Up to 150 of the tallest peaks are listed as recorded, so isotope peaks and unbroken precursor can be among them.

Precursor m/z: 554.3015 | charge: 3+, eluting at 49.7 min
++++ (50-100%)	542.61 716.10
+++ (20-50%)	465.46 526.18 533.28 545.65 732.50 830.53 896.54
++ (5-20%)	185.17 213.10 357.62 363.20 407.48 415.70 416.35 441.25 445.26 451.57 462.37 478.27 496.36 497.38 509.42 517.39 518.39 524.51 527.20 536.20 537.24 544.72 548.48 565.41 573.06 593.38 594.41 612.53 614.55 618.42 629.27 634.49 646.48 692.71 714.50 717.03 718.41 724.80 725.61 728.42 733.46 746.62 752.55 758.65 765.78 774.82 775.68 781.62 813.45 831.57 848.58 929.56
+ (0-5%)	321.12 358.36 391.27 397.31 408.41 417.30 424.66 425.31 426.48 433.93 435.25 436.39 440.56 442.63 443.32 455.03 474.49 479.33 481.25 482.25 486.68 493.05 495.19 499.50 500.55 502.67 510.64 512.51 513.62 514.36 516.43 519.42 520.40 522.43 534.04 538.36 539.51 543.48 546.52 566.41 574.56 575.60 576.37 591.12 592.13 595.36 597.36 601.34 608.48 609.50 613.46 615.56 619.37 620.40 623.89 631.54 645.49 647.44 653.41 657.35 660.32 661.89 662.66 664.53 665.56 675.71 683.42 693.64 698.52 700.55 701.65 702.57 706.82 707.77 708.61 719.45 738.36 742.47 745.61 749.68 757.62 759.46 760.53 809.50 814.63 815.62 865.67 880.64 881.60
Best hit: IVGNDLFAVNTTPTAK - 99%
Formula: C74H121N19O24
Theoretical neutral mass: 1659.8832 Da
Bond coverage: 5 of 15
Measured neutral mass: 1659.883 Da
Order taken from the database: I1-V2, G3-A8, T12-K16
Annotated peaks: [(716.10, "y14-H2O++"), (465.46, "b9++"), (732.50, "y7+"), (830.53, "b8+"), (416.35, "y4+ or y8++"), (714.50, "y7-H2O+"), (614.55, "b12-H2O++"), (213.10, "b2+"), (573.06, "b11++ or y11-H2O++"), (517.39, "y5+"), (618.42, "y6+"), (929.56, "b9+"), (733.46, "y7+ isotope")]

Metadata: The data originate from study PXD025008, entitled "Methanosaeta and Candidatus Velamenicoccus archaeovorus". The sample: run type: fraction series; organism: Methanosaeta and Candidatus Velamenicoccus archaeovorus (enrichment culture); material: cells; medium: methanogenic medium with limonene as carbon source; fraction: gel slice 10. Peptides were generated by digestion with trypsin. MS instrument: LTQ Orbitrap Velos | fragmentation: CID. Fragment m/z values are accurate only to about 0.5.